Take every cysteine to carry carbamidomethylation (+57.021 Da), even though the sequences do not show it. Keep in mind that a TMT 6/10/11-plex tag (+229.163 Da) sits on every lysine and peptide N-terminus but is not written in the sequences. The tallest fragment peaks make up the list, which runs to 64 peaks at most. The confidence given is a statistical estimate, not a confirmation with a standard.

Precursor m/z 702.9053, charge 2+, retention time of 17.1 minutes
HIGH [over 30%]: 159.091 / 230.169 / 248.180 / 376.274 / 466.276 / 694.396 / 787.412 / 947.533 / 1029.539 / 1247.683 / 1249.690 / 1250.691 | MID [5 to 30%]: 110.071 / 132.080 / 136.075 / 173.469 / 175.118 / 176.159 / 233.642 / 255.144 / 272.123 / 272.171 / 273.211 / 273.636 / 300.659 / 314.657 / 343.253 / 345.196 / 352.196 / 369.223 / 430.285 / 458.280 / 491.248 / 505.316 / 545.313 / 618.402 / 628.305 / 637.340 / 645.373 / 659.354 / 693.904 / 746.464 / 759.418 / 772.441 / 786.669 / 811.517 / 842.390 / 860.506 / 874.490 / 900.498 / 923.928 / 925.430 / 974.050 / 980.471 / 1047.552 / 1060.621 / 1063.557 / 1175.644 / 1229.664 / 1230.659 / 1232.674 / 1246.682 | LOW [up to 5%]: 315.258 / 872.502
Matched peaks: 376.27 is y1 +K | 505.32 is y2 +E | 618.40 is y3 +L | 746.46 is y4 +Q | 860.51 is y5 +N | 947.53 is y6 +S | 1060.62 is y7 +L | 345.20 is b1 +D | 458.28 is b2 +L | 545.31 is b3 +S | 659.35 is b4 +N | 787.41 is b5 +Q | 900.50 is b6 +L | 1029.54 is b7 +E | 430.29 is a2 | 759.42 is a5 | 872.50 is a6 | 693.90 is p-H2O^2 | 694.40 is p-NH3^2 | 230.17 is cleaved tag
Call: DLSNQLEK
Estimated confidence: 0.99
Formula: C55[13C]8H107N13[15N]2O20 | Calculated mass: 1403.8026 Da | Precursor error: -4.7 ppm | Explained intensity: 38% | Cleavages seen: 7 of 7 | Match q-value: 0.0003 | Order not shown by the fragments: none

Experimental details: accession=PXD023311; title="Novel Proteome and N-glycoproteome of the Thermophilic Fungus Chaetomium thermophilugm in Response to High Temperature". Origin (species): Thermochaetoides thermophila. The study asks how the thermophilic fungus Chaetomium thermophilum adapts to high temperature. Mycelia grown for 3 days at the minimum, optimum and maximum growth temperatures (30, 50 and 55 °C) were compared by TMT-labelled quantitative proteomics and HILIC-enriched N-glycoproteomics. Sample conditions: strain: CGMCC 3.17990; material: mycelium; medium: CCM medium; time: 3 days growth; temperature: 30, 50 and 55 °C mixed in one TMT set; fraction: 13. The peptides result from digestion with trypsin. The fragmentation method was HCD, and the measurements were made on Q Exactive Plus.